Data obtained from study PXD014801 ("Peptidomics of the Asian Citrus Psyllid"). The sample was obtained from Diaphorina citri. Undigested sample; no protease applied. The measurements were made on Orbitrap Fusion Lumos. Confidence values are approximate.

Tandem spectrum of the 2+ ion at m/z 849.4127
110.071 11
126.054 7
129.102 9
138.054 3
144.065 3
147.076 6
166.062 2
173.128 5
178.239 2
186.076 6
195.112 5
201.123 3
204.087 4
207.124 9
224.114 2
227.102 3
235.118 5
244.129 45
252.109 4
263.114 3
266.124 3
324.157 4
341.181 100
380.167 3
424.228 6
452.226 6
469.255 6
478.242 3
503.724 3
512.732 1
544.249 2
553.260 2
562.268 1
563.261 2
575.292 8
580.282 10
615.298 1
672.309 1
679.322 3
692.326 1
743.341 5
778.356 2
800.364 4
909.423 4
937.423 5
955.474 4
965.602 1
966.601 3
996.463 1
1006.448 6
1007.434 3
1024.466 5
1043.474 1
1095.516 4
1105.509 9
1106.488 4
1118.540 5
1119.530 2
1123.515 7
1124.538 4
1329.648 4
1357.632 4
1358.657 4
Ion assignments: y1 at 147.076; y2 at 244.129; y3 at 341.181; y4 at 478.242; y5 at 575.292; y9 at 955.474; y10 at 1118.540; y12^2+ at 692.326; b2 at 201.123; b4 at 452.226; b5 at 580.282; b6 at 743.341; b7 at 800.364; b8 at 937.423; b9 at 1024.466; b9^2+ at 512.732; b10 at 1123.515; b10^2+ at 562.268; b12 at 1357.632; b12^2+ at 679.322; y2-17 at 227.102; y3-17 at 324.157; b5-17 at 563.261; b9-18 at 1006.448; b9-17 at 1007.434; b9-18^2+ at 503.724; b10-18 at 1105.509; b10-17 at 1106.488; b10-18^2+ at 553.260; a2 at 173.128; a4 at 424.228; a9 at 996.463; a12 at 1329.648; int. PP at 195.112; int. PH-28 at 207.124; int. NH-28 at 224.114; int. PH at 235.118; int. NH at 252.109; int. HQ at 266.124; int. NHQ at 380.167; imm H at 110.071
ID: SINHQYGHSVPHPPQ
Assignment confidence: high, 99%
Modifications: none
Calculated mass: 1696.8070 Da
Precursor mass error: +2.3 ppm
Bond coverage: 13 of 14
Protein: PDZ and LIM domain protein 3 isoform X1 (LOC103517780, A0A1S3DG36)
Location: 261-275
Protein's organism: Diaphorina citri
Precursor neutral mass: 1696.811 Da